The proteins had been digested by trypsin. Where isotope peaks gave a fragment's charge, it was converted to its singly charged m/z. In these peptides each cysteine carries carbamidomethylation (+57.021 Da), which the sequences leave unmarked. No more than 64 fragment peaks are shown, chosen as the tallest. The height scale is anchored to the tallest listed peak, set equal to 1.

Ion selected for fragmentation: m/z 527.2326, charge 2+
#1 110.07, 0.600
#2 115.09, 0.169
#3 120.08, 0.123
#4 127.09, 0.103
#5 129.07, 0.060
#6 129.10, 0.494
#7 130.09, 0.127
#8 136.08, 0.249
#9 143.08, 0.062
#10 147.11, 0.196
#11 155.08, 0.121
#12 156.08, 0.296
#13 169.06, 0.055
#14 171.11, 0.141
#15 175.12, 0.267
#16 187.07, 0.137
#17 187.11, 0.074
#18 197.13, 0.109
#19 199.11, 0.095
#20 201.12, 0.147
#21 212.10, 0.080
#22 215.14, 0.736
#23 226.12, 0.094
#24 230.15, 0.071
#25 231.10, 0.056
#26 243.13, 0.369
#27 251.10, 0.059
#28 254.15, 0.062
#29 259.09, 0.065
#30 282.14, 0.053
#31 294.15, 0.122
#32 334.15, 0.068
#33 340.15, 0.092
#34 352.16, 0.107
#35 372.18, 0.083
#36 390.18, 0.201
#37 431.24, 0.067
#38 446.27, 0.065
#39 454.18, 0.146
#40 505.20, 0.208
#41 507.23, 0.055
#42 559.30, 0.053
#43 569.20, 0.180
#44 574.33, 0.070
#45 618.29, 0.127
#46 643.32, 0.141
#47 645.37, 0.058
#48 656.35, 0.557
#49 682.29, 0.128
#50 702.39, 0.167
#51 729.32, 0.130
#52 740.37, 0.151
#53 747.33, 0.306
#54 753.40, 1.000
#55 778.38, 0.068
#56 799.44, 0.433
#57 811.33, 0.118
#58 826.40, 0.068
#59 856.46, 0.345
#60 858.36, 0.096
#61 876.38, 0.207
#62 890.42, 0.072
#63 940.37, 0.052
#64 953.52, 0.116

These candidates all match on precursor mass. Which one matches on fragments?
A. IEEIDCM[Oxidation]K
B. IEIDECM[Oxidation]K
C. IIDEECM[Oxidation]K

Choose A, IEEIDCM[Oxidation]K.

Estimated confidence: 0.99
Labelled peaks: y1-H2O+ at 129.10; y1-NH3+ at 130.09; y1+ at 147.11; a2+ at 215.14; y2-CH4SO+ at 230.15; b2+ at 243.13; y2+ at 294.15; b3+ at 372.18; y3-CH4SO+ at 390.18; y3+ at 454.18; y4-CH4SO+ at 505.20; y4+ at 569.20; y5-CH4SO+ at 618.29; y5+ at 682.29; y6-CH4SO+ at 747.33; y6+ at 811.33; y7-CH4SO+ at 876.38; y7+ at 940.37